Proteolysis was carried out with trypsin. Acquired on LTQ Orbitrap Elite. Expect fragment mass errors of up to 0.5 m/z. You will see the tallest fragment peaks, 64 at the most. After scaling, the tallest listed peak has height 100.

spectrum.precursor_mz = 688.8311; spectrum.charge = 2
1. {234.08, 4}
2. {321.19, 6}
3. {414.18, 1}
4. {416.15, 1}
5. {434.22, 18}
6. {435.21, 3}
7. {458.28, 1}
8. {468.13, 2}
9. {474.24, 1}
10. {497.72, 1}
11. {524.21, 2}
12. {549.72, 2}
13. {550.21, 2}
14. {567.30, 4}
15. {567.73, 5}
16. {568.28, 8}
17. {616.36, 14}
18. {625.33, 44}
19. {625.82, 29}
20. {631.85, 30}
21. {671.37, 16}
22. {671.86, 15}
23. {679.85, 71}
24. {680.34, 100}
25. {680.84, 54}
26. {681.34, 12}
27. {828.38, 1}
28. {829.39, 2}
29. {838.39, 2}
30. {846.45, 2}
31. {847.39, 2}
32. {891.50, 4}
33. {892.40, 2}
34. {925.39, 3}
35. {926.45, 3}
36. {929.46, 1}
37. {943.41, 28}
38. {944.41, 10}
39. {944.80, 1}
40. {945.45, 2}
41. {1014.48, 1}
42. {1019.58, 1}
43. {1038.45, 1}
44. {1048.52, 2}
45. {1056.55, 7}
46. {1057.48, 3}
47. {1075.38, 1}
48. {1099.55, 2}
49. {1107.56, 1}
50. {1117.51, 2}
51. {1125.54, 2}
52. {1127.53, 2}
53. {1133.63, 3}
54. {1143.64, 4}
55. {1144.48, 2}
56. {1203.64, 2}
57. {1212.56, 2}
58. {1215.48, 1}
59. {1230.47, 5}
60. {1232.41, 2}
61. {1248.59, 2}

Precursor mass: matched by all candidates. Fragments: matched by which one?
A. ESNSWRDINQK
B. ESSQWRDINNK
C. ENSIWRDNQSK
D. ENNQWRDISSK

D, ENNQWRDISSK.

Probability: 0.99
Assigned peaks: {"234.08": "y2", "321.19": "y3", "434.22": "y4", "435.21": "y4 isotope", "468.13": "b4-H2O", "567.30": "y9++", "679.85": "prec-H2O++", "891.50": "y7", "892.40": "y7 isotope", "925.39": "b7-H2O", "926.45": "b7-NH3", "943.41": "b7", "944.41": "b7 isotope", "1056.55": "b8", "1057.48": "b8 isotope", "1125.54": "b9-H2O", "1133.63": "y9", "1143.64": "b9", "1144.48": "b9 isotope", "1230.47": "b10"}